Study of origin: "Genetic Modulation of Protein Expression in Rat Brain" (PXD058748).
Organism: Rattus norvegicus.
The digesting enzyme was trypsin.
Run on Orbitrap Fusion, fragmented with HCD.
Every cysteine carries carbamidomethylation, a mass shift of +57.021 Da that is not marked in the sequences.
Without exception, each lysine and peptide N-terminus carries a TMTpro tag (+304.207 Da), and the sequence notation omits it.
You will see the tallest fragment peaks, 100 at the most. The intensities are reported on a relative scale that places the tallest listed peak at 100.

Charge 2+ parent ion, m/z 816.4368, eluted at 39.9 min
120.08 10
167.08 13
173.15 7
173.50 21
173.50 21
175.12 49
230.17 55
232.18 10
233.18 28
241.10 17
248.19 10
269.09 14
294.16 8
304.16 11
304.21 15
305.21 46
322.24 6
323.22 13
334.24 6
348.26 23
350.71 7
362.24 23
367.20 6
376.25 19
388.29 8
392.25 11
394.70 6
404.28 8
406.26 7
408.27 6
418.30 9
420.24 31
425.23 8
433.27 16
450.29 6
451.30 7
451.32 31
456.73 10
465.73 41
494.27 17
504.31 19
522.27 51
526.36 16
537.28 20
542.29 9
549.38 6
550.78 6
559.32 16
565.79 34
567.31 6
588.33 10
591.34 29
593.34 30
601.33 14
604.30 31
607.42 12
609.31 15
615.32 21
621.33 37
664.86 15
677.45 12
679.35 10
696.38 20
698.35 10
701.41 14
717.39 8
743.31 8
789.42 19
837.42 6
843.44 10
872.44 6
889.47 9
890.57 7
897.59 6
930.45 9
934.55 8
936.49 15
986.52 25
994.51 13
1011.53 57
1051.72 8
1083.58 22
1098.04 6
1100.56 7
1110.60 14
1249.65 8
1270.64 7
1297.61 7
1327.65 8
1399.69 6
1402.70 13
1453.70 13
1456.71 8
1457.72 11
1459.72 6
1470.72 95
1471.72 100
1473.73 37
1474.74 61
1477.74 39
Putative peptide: GCVPAFHGVVER (confidence 0.99)
Modified residues: only the fixed ones
Formula: C66[13C]7H115N19[15N]2O19S
Calculated monoisotopic mass: 1630.8574 Da
Intensity explained: 32%
Cleavages seen: 10 of 11
Taxon: Rattus norvegicus
Observed mass: 1630.859 Da
Annotation: y1 at 175.12, y2 at 304.16, y5 at 559.32, y6 at 696.38, y7 at 843.44, y9 at 1011.53, y10 at 1110.60, y11 at 1270.64, b1 at 362.24, b2 at 522.27, b3 at 621.33, b5 at 789.42, b6 at 936.49, b7++ at 537.28, b8++ at 565.79, b9++ at 615.32, b10++ at 664.86, y5-NH3 at 542.29, y6-NH3 at 679.35, y9-NH3 at 994.51, a1 at 334.24, a2 at 494.27, a3 at 593.34, internal HGV at 294.16, internal PAFHGV at 609.31, Imm-F at 120.08, whole tag at 305.21